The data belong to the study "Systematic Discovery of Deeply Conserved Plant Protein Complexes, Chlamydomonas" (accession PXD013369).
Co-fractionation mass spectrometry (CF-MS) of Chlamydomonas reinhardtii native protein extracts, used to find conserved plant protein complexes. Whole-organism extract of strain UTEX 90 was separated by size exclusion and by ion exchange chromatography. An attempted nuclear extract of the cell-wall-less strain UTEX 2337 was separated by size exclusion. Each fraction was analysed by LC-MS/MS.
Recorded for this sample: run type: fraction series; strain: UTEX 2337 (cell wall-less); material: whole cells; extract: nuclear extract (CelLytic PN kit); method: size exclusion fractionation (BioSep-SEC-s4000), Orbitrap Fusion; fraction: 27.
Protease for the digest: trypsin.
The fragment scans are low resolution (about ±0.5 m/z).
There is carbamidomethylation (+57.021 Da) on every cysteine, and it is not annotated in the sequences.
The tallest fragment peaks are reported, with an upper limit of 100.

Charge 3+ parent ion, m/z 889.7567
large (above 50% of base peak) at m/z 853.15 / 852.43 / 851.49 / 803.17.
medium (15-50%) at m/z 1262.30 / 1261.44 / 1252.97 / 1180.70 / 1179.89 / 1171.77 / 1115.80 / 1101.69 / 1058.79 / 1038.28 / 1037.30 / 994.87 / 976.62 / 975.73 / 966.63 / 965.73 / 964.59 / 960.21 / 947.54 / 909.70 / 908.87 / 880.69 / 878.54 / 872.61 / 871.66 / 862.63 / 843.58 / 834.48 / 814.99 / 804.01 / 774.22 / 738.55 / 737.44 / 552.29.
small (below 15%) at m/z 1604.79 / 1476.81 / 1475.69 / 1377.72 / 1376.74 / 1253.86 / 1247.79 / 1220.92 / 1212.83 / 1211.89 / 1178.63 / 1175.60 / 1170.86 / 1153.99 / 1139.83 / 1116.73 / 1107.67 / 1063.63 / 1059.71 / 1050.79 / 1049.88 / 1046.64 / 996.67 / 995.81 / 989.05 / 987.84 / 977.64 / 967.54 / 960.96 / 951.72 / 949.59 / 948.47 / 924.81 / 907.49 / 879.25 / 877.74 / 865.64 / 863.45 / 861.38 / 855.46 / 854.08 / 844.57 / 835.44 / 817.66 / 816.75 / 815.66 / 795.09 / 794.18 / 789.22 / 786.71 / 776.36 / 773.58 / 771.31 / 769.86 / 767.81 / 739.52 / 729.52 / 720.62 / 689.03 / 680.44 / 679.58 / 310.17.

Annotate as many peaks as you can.
b(13)²⁺ = 803.17, b(14)²⁺ = 852.43, y(7) = 851.49, y(6) = 737.44, b(21)²⁺ = 1261.44, b(20)²⁺ = 1179.89, y(8) or y(16)²⁺ = 964.59, b(15)²⁺ = 908.87, b(17)²⁺ = 994.87, b(18)²⁺ = 1058.79, y(8)-NH3 = 947.54, b(19)²⁺ = 1115.80, y(4) = 552.29, y(9) = 1063.63, y(20)²⁺ = 1220.92, b(11)²⁺ = 689.03, y(8)-NH3 iso1 = 948.47, y(9)-NH3 = 1046.64, b(12) = 1475.69, b(11) = 1376.74, b(11) iso1 = 1377.72, b(12)-H2O²⁺ = 729.52, b(12) iso1 = 1476.81, b(7) = 855.46, y(2) = 310.17, b(13) = 1604.79, y(10)-NH3 = 1175.60, b(10) = 1247.79

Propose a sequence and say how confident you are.
NIYDSFDKYTEVEVLNGQNQYK (high)

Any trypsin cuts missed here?
The number of missed sites is 1: after K8.

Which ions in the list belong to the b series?
b7, b10, b11, b12, b13, b14, b15, b17, b18, b19, b20 and b21.

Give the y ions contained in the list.
y2, y4, y6, y7, y9 and y20.